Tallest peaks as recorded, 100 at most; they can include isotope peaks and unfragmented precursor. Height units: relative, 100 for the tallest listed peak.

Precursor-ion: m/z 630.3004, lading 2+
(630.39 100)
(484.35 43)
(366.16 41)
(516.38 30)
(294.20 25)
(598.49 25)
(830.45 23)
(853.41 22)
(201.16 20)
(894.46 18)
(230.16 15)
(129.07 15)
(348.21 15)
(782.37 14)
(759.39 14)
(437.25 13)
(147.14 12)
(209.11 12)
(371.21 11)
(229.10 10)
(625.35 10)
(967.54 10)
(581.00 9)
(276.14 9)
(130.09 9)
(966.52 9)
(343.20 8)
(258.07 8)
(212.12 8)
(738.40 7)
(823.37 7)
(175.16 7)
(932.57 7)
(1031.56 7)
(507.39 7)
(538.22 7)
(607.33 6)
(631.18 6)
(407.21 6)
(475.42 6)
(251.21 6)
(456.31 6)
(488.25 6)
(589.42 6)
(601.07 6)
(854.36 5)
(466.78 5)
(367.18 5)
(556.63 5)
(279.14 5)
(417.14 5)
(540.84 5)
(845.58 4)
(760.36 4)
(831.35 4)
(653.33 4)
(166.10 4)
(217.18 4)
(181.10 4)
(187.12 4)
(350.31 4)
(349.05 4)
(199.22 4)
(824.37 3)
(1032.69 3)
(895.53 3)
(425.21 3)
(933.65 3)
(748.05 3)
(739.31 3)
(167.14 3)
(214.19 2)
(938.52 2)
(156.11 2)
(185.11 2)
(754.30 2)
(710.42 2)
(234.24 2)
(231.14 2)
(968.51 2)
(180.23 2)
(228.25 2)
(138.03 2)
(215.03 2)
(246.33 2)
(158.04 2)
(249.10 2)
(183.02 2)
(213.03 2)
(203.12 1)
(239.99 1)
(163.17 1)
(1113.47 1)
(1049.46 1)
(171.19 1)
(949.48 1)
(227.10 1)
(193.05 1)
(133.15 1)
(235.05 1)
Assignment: DIHATDEAIM[+15.9949]K
P(correct): 99%
Mass error: -0.1 ppm | Share of listed intensity explained: 40% | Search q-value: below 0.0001 | Protein match: Urocanate hydratase (hutU, A0QRN3) | Residues: 366-376 | Precursor neutral mass: 1258.586 Da | Order not fixed by the main ion series: D1-I2
Fragment annotation: 129.07 = y1-H2O, 147.14 = y1, 201.16 = a2, 229.10 = b2, 276.14 = y2-H2O, 294.20 = y2, 348.21 = b3-H2O, 366.16 = b3, 367.18 = b3 isotope, 407.21 = y3, 437.25 = b4, 516.38 = y9^2+, 538.22 = b5, 607.33 = y5, 625.35 = a6, 653.33 = b6, 782.37 = b7, 823.37 = y7, 824.37 = y7 isotope, 853.41 = b8, 854.36 = b8 isotope, 894.46 = y8, 895.53 = y8 isotope, 938.52 = a9, 966.52 = b9, 1031.56 = y9, 1032.69 = y9 isotope, 1113.47 = b10

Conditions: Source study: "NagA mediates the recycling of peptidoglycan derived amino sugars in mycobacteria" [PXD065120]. Sample from Mycolicibacterium smegmatis. enzyme=trypsin. Mass spectrometer used: Orbitrap Fusion. Expect fragment mass errors of up to 0.5 m/z.